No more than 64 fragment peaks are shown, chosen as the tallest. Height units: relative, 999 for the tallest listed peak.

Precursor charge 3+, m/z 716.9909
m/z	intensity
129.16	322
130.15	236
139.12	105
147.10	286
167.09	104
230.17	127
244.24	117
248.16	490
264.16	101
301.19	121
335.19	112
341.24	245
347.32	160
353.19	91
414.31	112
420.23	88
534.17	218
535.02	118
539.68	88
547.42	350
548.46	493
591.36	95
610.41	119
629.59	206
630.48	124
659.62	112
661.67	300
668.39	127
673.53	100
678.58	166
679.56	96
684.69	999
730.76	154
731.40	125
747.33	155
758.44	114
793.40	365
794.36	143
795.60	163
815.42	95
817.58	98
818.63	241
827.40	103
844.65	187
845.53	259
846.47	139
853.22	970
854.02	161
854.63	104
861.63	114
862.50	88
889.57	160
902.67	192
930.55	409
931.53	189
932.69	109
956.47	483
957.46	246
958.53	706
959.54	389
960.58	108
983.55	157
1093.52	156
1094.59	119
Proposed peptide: S(ph)PPRPSPGSLHYSDEDVTK
Conf.: 90%
Next best: SPPRPS(ph)PGSLHYSDEDVTK - 5%
The fragments leave the site open.
PTMs: phosphorylation on S1; Formula: C89H138N25O35P; Mass error: -0.7 ppm; Share of listed intensity explained: 63%; Bonds covered: 9 of 18; Protein: Protein sidekick-2 (Sdk2, Q6V4S5); Residues the ladder does not order: P2-L10, S13-D14
Matched peaks, taking the likeliest candidate:
- y1, 147.10
- y2, 248.16
- y3, 347.32
- y5, 591.36
- y7, 793.40
- y8, 956.47
- y9, 1093.52
- y9++, 547.42
- y18+++, 661.67
- b15++, 844.65
- y1-H2O, 129.16
- y2-H2O, 230.17
- b2-H3PO4, 167.09
- b3-H3PO4, 264.16
- b4-H3PO4, 420.23
- b8-H3PO4, 758.44
- b9-H3PO4, 845.53
- b10-H3PO4, 958.53
- b11-H3PO4++, 548.46
- b13-H3PO4++, 673.53
- b15-H3PO4++, 795.60
- b16-H3PO4++, 853.22
- b17-H3PO4++, 902.67
- p-H3PO4+++, 684.69
- y7 isotope, 794.36
- b9-H3PO4 isotope, 846.47
- y8 isotope, 957.46
- b10-H3PO4 isotope, 959.54
- y9 isotope, 1094.59

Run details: Sample from Mus musculus. The mass spectrometer was Orbitrap Fusion Lumos. MS2 resolution: low (0.5 m/z tolerance).